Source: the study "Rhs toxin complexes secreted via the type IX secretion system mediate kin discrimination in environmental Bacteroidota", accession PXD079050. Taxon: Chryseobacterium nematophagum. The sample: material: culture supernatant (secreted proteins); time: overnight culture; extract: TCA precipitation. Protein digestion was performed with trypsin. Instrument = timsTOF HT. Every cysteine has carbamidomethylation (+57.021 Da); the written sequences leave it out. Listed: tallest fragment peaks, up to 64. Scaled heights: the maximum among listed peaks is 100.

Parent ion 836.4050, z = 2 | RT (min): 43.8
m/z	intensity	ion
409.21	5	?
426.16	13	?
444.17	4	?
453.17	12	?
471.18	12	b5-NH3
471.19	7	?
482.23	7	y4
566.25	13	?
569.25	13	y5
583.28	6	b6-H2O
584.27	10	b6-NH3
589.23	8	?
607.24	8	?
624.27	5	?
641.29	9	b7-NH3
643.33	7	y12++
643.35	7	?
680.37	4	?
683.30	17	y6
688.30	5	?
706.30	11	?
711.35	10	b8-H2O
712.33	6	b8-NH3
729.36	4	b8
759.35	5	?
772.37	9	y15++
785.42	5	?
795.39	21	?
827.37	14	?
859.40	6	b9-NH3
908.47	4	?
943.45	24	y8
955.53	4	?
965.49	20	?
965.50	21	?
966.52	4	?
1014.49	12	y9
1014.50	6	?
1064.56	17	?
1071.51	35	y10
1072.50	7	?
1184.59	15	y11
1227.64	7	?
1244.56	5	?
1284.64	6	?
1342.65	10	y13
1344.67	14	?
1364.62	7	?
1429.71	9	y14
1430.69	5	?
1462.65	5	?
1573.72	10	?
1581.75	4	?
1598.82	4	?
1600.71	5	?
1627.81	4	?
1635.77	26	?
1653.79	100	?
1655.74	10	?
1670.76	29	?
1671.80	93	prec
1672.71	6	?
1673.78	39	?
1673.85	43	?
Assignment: QNSGTLGAFLNSYGDK [0.99]
Modifications: none
Precursor error: +3.2 ppm
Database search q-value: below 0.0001
Order taken from the database: F9-L10, Y13-K16